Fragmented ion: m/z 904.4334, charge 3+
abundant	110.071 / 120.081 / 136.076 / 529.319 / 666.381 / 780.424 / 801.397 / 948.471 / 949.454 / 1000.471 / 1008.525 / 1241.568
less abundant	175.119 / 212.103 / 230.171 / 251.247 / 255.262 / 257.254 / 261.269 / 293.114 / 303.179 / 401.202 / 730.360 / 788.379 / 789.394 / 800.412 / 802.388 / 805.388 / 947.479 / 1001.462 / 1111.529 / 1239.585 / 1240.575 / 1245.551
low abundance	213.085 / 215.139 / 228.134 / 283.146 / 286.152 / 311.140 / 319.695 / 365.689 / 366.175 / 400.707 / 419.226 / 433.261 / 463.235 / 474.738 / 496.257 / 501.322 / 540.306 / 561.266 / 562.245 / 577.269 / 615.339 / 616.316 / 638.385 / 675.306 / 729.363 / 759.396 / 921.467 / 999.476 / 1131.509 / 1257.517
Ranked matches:
  (tmt)-EQ(deam)QNAFYEILNMPN(deam)LNEEQR: possible, 40%
  (tmt)-EQQ(deam)NAFYEILNMPN(deam)LNEEQR: possible, 40%
  (tmt)-EQQN(deam)AFYEILNMPN(deam)LNEEQR: unlikely, 15%
Source protein: Immunoglobulin G-binding protein A (spa, P38507); Location: 161-180; Neutral mass: 2710.278 Da
Fragment assignments (first sequence): 175.119 [y1], 303.179 [y2], 561.266 [y4], 675.306 [y5], 1000.471 [y8], 1131.509 [y9], 1245.551 [y10], 616.316 [b3], 730.360 [b4], 801.397 [b5], 948.471 [b6], 1111.529 [b7], 1240.575 [b8], 286.152 [y2-NH3], 120.081 [imm. F], 136.076 [imm. Y], 230.171 [cleaved tag]

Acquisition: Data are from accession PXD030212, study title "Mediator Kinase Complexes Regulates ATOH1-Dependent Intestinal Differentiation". This one is from Mus musculus. Protein cleavage by trypsin. Measured on Orbitrap Exploris 480.